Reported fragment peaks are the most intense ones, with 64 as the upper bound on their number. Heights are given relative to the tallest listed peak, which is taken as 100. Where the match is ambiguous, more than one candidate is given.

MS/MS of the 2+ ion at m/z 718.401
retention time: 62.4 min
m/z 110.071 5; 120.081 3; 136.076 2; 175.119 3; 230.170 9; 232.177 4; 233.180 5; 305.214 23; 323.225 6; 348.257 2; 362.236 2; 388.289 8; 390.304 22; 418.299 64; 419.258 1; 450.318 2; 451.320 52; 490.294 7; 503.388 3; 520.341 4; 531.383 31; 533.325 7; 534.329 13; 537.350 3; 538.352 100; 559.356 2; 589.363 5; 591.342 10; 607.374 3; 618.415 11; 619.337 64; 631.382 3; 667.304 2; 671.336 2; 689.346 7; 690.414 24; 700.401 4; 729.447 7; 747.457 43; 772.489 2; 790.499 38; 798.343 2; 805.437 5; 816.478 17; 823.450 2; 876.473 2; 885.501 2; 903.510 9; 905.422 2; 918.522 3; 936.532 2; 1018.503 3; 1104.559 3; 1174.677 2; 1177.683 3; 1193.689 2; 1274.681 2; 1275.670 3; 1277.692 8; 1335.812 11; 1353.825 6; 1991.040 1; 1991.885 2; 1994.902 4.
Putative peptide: [TMTpro]-IISEC[Trioxidation]SK[TMTpro]
Confidence: 85%
Next best: none in contention
Modified residues: a TMTpro tag on the N-terminus, trioxidation on C5 and a TMTpro tag on K7; Elemental formula: C48[13C]14H108N10[15N]4O21S; Calculated mass: 1434.7885 Da; Share of listed intensity explained: 53%; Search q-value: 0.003; Observed mass: 1434.787 Da; Order not fixed by the main ion series: none
Peak identities: 305.214 (tag ion), 390.304 (a1), 418.299 (b1), 451.320 (y1), 503.388 (a2), 520.341 (y2-H2O), 531.383 (b2), 538.352 (y2), 618.415 (b3), 671.336 (y3-H2O), 689.346 (y3), 729.447 (b4-H2O), 747.457 (b4), 905.422 (y5), 1018.503 (y6)

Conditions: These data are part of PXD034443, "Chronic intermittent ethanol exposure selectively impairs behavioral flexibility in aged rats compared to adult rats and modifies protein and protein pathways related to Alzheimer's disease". Taxonomy: Rattus norvegicus. Digest: trypsin. MS used: Q Exactive HF.